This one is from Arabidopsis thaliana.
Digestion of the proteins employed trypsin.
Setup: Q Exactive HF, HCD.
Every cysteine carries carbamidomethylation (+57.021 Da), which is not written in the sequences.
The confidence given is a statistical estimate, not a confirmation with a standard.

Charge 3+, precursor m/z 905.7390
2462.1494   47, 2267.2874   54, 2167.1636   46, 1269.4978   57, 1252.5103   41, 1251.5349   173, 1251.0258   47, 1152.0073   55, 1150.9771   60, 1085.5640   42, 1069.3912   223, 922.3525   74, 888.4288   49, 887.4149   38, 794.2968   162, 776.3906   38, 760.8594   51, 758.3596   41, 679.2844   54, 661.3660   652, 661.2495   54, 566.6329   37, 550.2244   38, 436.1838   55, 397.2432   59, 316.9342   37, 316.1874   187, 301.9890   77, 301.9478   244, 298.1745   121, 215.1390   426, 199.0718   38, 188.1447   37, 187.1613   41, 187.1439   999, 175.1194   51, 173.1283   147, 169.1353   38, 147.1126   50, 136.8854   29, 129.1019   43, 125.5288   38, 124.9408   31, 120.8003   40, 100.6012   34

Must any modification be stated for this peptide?
Yes, this peptide carries oxidation on M16.

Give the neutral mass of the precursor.
2714.195 Da, calculated as (m/z − 1.00728) × 3.

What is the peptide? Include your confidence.
TITVDESEKLNSESIM[Oxidation]QDENCEK [0.99]

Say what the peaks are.
129.10 = y1-H2O, 147.11 = y1, 187.14 = a2, 188.14 = a2 isotope, 215.14 = b2, 298.17 = b3-H2O, 316.19 = b3, 397.24 = b4-H2O, 436.18 = y3, 550.22 = y4, 661.25 = y5-H2O, 679.28 = y5, 758.36 = b14-H2O^2, 794.30 = y6, 888.43 = b16-H2O^2, 922.35 = y7, 1069.39 = y8, 1150.98 = y19^2, 1251.03 = y21^2, 1269.50 = y10

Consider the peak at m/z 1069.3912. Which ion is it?
m/z: 1069.3912 | Ion: y8 | Description: the last 8 residues (MQDENCEK), charge 1+

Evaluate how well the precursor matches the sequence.
Since the calculated m/z is 905.7372, the error works out to +2.0 ppm.

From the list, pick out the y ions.
y1, y3, y4, y5, y6, y7, y8, y10, y19 and y21.

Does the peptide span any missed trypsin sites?
1, C-terminal to K9.